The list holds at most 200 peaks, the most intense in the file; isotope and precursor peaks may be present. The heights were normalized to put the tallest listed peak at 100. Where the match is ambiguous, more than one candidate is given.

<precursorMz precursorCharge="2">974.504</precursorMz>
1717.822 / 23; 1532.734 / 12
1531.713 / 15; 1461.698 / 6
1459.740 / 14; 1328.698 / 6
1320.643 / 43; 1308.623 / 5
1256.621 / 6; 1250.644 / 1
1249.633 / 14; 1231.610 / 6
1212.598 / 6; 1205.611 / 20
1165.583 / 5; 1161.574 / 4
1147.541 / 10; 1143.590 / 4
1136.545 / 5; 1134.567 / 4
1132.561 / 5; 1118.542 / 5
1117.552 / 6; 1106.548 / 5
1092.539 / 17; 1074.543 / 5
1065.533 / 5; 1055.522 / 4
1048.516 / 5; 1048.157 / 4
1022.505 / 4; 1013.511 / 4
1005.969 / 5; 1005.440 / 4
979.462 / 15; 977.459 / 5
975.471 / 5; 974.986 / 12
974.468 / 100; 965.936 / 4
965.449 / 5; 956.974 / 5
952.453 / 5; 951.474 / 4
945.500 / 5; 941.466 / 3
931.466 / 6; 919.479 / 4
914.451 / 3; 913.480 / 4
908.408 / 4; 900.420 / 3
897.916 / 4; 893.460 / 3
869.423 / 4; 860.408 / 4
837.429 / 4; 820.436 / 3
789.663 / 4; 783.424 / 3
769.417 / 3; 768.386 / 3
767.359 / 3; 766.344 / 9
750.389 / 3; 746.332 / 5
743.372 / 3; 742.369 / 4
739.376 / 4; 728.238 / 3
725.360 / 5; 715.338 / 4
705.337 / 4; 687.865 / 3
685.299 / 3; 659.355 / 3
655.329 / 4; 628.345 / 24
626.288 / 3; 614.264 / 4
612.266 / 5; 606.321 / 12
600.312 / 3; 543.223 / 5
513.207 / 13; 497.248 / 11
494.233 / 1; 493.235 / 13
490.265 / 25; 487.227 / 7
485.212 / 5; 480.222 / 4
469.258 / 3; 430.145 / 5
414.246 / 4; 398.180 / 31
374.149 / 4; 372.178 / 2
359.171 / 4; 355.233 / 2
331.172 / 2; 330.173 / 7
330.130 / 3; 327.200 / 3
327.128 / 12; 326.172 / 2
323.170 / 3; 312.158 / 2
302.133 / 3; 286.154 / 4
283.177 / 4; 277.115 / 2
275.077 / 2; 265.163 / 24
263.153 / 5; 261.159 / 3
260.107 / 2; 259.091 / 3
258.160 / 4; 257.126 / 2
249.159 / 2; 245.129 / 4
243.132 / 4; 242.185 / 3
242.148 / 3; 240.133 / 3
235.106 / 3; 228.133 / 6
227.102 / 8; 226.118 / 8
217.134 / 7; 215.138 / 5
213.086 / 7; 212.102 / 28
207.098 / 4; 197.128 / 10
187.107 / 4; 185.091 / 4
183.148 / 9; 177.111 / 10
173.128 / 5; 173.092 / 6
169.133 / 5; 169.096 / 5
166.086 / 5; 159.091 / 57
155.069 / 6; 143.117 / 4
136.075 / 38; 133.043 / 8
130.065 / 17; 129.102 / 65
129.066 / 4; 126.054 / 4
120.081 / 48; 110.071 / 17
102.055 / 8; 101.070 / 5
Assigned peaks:
133.04 → imm. C(cam)
136.08 → imm. Y
159.09 → imm. W
275.08 → C[Carbamidomethyl]GG internal
312.16 → b3-H2O
327.13 → DPN internal
327.20 → GGVL internal
330.17 → b3
398.18 → PNW internal
493.24 → b4
497.25 → PNWV internal
513.21 → DPNW internal
606.32 → b5
628.35 → y5
725.36 → y6-H2O
766.34 → b6
900.42 → b16-NH3++
979.46 → b9
1074.54 → b10-H2O
1092.54 → b10
1205.61 → b11
1320.64 → b12
1531.71 → b14
1717.82 → b15
Match: SNKYIC[Carbamidomethyl]GGVLLDPNWVL, 99%
Modifications: carbamidomethylation on C6; Explained intensity: 30%; Backbone bonds with an ion: 10 of 16; Residues whose order the peaks leave open: S1-K3, G7-V9, P13-N14, V16-L17

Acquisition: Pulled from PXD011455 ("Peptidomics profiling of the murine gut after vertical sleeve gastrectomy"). Sample source (organism): Mus musculus. Experimental condition: extract: 80% acetonitrile supernatant, HLB solid phase extraction, reduced and alkylated peptides. Digestion protocol: none (no protease). Source instrument: Q Exactive.